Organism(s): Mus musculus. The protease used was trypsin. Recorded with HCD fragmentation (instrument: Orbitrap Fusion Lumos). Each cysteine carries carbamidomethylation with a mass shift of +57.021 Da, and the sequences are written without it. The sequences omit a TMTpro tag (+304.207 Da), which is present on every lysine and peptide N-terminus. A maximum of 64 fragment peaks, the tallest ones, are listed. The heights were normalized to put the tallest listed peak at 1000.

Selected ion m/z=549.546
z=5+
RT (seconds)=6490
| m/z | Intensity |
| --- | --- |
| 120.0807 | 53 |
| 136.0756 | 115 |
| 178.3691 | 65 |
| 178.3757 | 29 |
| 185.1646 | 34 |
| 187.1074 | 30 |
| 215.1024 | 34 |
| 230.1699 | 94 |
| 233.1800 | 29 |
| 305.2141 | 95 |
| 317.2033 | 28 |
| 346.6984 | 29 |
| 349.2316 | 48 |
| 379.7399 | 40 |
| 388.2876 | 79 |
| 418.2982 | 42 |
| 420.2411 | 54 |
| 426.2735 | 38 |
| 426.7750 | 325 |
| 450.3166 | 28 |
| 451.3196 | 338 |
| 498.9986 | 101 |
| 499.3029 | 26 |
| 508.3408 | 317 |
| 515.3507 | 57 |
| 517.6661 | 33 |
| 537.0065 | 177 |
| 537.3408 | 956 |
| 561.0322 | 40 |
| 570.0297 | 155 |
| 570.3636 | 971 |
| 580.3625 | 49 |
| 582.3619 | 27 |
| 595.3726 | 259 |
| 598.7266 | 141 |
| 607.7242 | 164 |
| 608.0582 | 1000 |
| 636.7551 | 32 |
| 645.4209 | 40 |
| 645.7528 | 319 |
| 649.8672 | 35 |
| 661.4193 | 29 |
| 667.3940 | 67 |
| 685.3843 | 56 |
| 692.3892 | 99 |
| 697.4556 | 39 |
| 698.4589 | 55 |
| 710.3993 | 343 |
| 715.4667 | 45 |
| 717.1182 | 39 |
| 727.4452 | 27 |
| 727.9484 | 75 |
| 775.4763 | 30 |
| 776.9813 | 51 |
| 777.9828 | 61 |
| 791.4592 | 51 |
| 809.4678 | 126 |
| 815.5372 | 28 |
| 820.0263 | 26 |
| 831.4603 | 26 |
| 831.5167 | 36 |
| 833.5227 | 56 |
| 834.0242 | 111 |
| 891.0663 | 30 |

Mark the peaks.
451.32 [y_1+ +K] | 508.34 [y_2+ +G] | 595.37 [y_3+ +S] | 710.40 [y_4+ +D] | 809.47 [y_5+ +V] | 420.24 [b_1+ +D] | 426.78 [b_2++ +K] | 499.00 [b_5+++ +PLK] | 537.34 [b_6+++ +D] | 570.36 [b_7+++ +V] | 608.06 [b_8+++ +I] | 645.75 [b_9+++ +I] | 717.12 [b_11+++ +VD] | 692.39 [y_4-H2O+] | 346.70 [y_4-H2O++] | 791.46 [y_5-H2O+] | 187.11 [internal-DV-CO] | 215.10 [internal-DV] | 661.42 [internal-LKD] | 305.21 [tag ion]

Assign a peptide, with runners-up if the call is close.
DKPLKDVIIVDSGK
Match confidence: 0.99
Close rivals: none close